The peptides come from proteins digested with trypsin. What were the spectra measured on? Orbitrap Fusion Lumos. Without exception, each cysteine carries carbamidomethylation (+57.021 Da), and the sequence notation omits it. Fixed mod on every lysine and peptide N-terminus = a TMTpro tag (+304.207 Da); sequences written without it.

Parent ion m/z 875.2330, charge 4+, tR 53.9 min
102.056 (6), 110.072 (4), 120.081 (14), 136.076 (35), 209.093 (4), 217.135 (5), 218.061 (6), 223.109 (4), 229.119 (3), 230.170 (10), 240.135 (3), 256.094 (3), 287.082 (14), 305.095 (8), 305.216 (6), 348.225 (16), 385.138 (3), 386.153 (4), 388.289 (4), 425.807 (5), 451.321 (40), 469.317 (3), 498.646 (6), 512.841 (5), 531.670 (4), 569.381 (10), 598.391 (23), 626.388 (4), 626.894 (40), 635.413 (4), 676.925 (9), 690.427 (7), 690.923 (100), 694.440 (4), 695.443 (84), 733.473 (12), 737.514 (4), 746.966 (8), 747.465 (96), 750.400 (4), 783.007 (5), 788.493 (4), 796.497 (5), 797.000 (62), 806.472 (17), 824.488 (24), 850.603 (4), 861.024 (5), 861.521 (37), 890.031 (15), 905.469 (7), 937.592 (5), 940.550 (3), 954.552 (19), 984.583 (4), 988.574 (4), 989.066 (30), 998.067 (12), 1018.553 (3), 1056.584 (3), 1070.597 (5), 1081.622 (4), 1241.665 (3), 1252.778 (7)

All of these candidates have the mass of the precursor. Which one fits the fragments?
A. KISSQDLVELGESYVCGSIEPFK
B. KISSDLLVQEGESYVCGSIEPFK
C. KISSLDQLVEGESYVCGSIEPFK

C, sequence KISSLDQLVEGESYVCGSIEPFK. Matched fragment ions of the b and y series: 17 for A, 19 for B and 22 for C.

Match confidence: 0.99
Matched peaks: imm(E) = 102.056 | imm(F) = 120.081 | imm(Y) = 136.076 | internal CG = 218.061 | internal LD = 229.119 | cleaved tag = 305.216 | y3++ = 348.225 | b2++ = 425.807 | y1 = 451.321 | b3++ = 469.317 | b4++ = 512.841 | b5++ = 569.381 | y2 = 598.391 | b6++ = 626.894 | b7++ = 690.923 | y3 = 695.443 | b1 = 737.514 | b8++ = 747.465 | b9-NH3++ = 788.493 | b9++ = 797.000 | y4-H2O = 806.472 | y4 = 824.488 | b2 = 850.603 | b10++ = 861.521 | b11++ = 890.031 | b12++ = 954.552 | b13-H2O++ = 989.066 | b13++ = 998.067 | b14-H2O++ = 1070.597 | y7 = 1081.622 | y8 = 1241.665 | b6 = 1252.778